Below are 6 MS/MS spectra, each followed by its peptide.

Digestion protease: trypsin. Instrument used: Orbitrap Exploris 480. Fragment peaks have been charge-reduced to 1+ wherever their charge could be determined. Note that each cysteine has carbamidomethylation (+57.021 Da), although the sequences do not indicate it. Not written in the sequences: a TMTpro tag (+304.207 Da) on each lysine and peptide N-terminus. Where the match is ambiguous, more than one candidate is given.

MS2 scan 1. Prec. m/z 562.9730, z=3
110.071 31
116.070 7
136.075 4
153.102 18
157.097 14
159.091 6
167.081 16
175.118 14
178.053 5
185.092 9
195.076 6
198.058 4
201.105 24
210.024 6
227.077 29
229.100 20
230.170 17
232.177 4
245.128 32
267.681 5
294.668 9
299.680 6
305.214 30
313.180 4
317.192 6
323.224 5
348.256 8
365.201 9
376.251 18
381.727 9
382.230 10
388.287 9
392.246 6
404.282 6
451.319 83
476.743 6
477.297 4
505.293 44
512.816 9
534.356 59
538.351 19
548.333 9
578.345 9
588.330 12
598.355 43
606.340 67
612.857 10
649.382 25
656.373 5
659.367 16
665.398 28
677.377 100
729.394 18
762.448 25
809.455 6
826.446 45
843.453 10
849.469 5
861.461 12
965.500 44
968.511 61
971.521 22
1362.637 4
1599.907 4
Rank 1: AETAPSPMM[Oxidation]K
Certainty: 99%
Alternative assignments: -
Peaks accounted for: b4 677.377 | y1 451.319 | b3 606.340 | y2-CH4SO 534.356 | y4 826.446 | b2 505.293 | y2 598.355 | tag ion 305.214 | y3-CH4SO 665.398 | y4-CH4SO 762.448 | a4 649.382 | int(PM-CO) 201.105 | int(PM) 229.100 | b1 376.251 | y3 729.394 | int(PS-H2O) 167.081 | b4-H2O 659.367 | int(PS-CO) 157.097 | b3-H2O 588.330 | b6 861.461 | b6-H2O 843.453 | int(PS) 185.092 | y3++ 365.201 | a3 578.345 | a1 348.256 | y2++ 299.680 | y2-CH4SO++ 267.681 | a2 477.297

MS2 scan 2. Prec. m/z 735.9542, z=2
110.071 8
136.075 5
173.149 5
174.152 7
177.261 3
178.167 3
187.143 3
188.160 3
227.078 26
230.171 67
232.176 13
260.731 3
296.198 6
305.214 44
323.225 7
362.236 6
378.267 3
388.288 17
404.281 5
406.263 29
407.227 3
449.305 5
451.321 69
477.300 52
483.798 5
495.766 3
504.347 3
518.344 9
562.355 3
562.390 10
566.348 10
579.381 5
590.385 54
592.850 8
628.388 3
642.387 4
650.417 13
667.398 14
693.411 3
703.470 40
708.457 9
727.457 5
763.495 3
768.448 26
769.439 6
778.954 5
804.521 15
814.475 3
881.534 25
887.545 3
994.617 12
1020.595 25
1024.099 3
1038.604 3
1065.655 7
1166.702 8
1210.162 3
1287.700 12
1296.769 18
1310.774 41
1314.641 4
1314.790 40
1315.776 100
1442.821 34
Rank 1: TAILTTDK
Certainty: 99%
Alternative assignments: -
Peaks accounted for: y1 451.321 | b3 590.385 | b2 477.300 | tag ion 305.214 | b4 703.470 | b1 406.263 | y4 768.448 | y5 881.534 | b7 1020.595 | b5 804.521 | y3 667.398 | y6 994.617 | a3 562.390 | y2 566.348 | y7 1065.655 | a2 449.305 | a1 378.267 | b6-H2O 887.545

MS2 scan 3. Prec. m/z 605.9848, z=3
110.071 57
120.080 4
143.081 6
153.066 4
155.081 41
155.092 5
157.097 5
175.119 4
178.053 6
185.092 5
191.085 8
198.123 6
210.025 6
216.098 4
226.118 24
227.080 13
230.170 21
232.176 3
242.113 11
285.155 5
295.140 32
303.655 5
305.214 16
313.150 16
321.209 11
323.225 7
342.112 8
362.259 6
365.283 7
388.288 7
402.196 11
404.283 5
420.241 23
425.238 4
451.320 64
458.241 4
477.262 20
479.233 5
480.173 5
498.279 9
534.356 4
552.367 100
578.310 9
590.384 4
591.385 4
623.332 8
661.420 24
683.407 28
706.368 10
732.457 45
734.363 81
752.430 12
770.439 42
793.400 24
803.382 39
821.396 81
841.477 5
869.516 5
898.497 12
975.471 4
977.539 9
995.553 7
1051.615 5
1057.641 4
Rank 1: DGEQSPGASMTK
Certainty: 99%
Alternative assignments: -
Peaks accounted for: y2 552.367 | b5 821.396 | b4 734.363 | y1 451.320 | y4 770.439 | int(PG) 155.081 | b5-H2O 803.382 | int(QSP-H2O) 295.140 | y3 683.407 | int(PGA) 226.118 | a5 793.400 | b1 420.241 | b2 477.262 | tag ion 305.214 | int(QSP) 313.150 | y4-H2O 752.430 | y6 898.497 | int(SPG) 242.113 | a4 706.368 | y7-H2O 977.539 | y7++ 498.279 | a3 578.310 | y7 995.553 | int(SP) 185.092 | y5 841.477 | int(SP-CO) 157.097 | b7 975.471 | y2-H2O 534.356 | int(QS) 216.098

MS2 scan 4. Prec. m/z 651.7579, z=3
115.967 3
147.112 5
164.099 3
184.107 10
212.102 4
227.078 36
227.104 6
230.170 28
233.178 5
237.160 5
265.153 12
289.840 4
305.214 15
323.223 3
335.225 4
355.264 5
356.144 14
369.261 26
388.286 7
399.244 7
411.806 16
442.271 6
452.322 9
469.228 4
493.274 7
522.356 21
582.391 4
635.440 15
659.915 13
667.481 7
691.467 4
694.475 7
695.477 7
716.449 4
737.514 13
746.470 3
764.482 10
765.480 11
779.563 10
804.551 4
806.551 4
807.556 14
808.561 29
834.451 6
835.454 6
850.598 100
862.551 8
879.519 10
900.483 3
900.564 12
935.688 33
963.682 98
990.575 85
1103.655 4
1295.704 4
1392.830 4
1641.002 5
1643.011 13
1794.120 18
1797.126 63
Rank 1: KLIPEELAK
Certainty: 99%
Alternative assignments: -
Peaks accounted for: b2 850.598 | b3 963.682 | y6 990.575 | a3 935.688 | b1++ 369.261 | y2 522.356 | tag ion 305.214 | y3 635.440 | int(PEE) 356.144 | b6++ 659.915 | b1 737.514 | y4 764.482 | int(PE) 227.104 | int(IPEE) 469.228 | y7 1103.655 | b7++ 716.449 | y4-H2O 746.470

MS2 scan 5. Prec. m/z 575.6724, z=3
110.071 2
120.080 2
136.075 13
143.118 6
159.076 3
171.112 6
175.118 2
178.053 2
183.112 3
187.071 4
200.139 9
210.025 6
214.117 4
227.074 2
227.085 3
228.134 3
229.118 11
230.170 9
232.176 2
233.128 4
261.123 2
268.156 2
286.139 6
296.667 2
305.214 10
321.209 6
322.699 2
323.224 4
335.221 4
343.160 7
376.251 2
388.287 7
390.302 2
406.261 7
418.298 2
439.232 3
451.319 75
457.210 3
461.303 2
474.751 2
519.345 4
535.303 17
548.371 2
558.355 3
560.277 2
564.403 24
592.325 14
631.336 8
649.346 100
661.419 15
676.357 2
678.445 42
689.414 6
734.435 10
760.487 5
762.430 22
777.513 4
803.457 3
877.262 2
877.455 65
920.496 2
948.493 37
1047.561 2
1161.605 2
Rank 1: TEGGIDAVNLK
Certainty: 99%
Alternative assignments: -
Peaks accounted for: b4 649.346 | y1 451.319 | b6 877.455 | y3 678.445 | b7 948.493 | y2 564.403 | b5 762.430 | b2 535.303 | y3-NH3 661.419 | b3 592.325 | int(ID) 229.118 | a5 734.435 | tag ion 305.214 | int(NL-CO) 200.139 | b4-H2O 631.336 | int(GGID) 343.160 | b1 406.261 | int(GI-CO) 143.118 | int(GI) 171.112 | int(GID) 286.139 | y4-NH3 760.487 | int(VN) 214.117 | y4 777.513 | int(EG) 187.071 | int(NL) 228.134 | int(EG-CO) 159.076 | b8 1047.561 | a7 920.496 | b9 1161.605

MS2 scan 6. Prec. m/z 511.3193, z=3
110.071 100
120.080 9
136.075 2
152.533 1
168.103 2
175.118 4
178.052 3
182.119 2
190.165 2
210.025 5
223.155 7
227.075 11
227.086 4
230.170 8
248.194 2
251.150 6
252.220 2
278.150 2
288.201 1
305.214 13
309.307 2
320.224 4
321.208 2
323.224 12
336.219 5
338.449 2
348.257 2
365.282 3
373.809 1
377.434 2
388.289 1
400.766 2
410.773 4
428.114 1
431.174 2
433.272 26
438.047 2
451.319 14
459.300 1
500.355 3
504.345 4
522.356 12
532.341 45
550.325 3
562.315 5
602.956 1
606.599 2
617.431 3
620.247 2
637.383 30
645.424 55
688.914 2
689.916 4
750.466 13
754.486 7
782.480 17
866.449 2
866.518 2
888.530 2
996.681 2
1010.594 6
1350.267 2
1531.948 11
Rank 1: QVLHIDAK
Certainty: 99%
Alternative assignments: -
Peaks accounted for: immonium H 110.071 | b3 645.424 | b2 532.341 | y3 637.383 | b1 433.272 | b4 782.480 | y1 451.319 | y4 750.466 | tag ion 305.214 | y2 522.356 | precursor 1531.948 | a4 754.486 | int(LH-CO) 223.155 | int(LH) 251.150 | b6 1010.594 | a2 504.345 | a3 617.431